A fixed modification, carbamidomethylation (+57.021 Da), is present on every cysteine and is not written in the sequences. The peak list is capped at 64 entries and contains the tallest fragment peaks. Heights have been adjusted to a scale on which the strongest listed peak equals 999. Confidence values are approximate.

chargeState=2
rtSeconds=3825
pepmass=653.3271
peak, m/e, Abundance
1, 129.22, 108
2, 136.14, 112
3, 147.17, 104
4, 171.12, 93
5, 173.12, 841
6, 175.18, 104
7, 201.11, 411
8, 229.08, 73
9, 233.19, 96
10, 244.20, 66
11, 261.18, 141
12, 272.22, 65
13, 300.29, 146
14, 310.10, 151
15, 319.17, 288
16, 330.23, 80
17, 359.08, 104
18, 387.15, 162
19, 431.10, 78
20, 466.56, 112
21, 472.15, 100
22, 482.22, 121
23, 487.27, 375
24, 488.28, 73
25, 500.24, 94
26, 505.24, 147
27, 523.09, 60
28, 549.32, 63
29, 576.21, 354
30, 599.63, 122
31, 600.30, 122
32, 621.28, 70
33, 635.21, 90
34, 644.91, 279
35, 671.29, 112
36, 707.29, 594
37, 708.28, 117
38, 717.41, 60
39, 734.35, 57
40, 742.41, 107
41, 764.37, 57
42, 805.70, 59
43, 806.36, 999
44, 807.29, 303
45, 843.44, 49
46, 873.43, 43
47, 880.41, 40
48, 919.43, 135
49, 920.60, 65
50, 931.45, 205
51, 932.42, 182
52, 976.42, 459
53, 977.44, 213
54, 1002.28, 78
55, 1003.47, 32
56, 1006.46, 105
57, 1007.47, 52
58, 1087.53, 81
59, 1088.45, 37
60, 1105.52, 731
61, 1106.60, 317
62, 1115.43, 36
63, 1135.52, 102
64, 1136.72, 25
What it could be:
- TVEGIVMAADGSR (confidence 99%)
Modifications: none
Molecular formula: C53H92N16O20S
Calculated monoisotopic mass: 1304.6395 Da
Precursor error: +0.2 ppm
Matched intensity: 62%
Backbone bonds with an ion: 9 of 12
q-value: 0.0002
Protein match: Uncharacterized protein wu:fc22b06 (wu:fc22b06, A0AC58IHX6)
Residues: 549-561
Taxon: Danio rerio
Observed mass: 1304.640 Da
Annotated peaks: {"y8": 806.36, "a2": 173.12, "y11": 1105.52, "y7": 707.29, "y10": 976.42, "b2": 201.11, "y6": 576.21, "y11 iso1": 1106.60, "y8 iso1": 807.29, "y3": 319.17, "y10 iso1": 977.44, "b4": 387.15, "y5": 505.24, "y9": 919.43, "b5-H2O": 482.22, "y7 iso1": 708.28, "y1": 175.18, "a4": 359.08, "b5": 500.24, "y11-H2O": 1087.53, "b3": 330.23, "y2-H2O": 244.20, "y9 iso1": 920.60}

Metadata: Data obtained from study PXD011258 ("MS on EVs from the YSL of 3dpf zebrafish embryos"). Material from Danio rerio was analysed. The sample: material: extracellular vesicles. Proteins were digested with trypsin. Measured on LTQ Orbitrap (HCD). Fragment tolerance: 0.5 m/z.